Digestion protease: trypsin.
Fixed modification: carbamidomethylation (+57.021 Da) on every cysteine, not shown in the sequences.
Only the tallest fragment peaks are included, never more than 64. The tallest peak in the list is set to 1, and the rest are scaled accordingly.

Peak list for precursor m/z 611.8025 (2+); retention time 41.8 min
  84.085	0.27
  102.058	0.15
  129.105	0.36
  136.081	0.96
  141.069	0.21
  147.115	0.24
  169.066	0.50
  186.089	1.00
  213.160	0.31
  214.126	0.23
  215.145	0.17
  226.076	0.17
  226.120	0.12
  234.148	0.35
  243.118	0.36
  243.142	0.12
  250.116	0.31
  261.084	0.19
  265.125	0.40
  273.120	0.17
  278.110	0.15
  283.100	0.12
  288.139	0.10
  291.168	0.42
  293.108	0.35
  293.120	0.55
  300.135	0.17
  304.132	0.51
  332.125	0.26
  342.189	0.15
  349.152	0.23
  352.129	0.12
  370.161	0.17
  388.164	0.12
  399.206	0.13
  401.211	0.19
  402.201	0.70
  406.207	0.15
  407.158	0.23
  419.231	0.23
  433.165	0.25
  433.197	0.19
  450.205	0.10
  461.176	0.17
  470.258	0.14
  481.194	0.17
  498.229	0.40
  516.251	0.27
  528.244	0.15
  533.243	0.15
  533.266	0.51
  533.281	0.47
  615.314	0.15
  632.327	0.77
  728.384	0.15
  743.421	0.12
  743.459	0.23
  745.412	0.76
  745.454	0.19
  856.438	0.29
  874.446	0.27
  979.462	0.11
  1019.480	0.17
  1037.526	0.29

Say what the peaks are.
147.12: y1; 186.09: b2; 234.15: y2; 273.12: QGS internal; 291.17: y3; 332.13: b3-NH3; 349.15: b3; 401.21: y4-H2O; 402.20: y4-NH3; 407.16: NYE internal; 419.23: y4; 516.25: y5-NH3; 533.27: y5; 615.31: y6-NH3; 632.33: y6; 728.38: y7-NH3; 745.41: y7; 856.44: y8-H2O; 874.45: y8; 1037.53: y9

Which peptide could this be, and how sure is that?
ANYELVNQGSK
Assignment confidence: 99%
Other possibilities: nothing close